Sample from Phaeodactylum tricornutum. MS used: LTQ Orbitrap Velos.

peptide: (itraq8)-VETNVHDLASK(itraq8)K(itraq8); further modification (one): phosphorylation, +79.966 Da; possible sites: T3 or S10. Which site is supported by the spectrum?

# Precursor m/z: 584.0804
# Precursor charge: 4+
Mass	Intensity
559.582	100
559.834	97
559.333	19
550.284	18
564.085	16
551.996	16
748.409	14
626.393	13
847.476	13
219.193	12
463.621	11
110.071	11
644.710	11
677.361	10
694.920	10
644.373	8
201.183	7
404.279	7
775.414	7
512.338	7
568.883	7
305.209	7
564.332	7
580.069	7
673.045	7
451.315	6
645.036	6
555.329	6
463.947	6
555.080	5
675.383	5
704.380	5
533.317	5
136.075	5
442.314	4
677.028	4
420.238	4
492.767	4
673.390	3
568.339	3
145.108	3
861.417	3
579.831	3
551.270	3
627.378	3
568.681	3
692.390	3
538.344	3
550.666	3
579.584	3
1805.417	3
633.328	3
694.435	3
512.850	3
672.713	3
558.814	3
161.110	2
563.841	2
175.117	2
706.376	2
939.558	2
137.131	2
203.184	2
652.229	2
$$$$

Modification at S10 explains b(7)^2+ at 550.284, b(4) at 748.409 and b(5) at 847.476; modification at T3 does not. It sits on S10: (itraq8)-VETNVHDLAS(ph)K(itraq8)K(itraq8).

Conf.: firm
What each peak is: 110.071 [immonium H]; 305.209 [whole tag]; 404.279 [b(1)]; 442.314 [y(2)^2+]; 451.315 [y(1)]; 492.767 [b(6)^2+]; 512.338 [y(4)-H3PO4^2+]; 533.317 [b(2)]; 550.284 [b(7)^2+]; 559.582 [p-H3PO4^4+]; 559.834 [p-H3PO4^4+ isotope]; 568.883 [y(5)-H3PO4^2+]; 626.393 [y(6)-H3PO4^2+]; 675.383 [y(6)^2+]; 694.920 [y(7)-H3PO4^2+]; 748.409 [b(4)]; 847.476 [b(5)]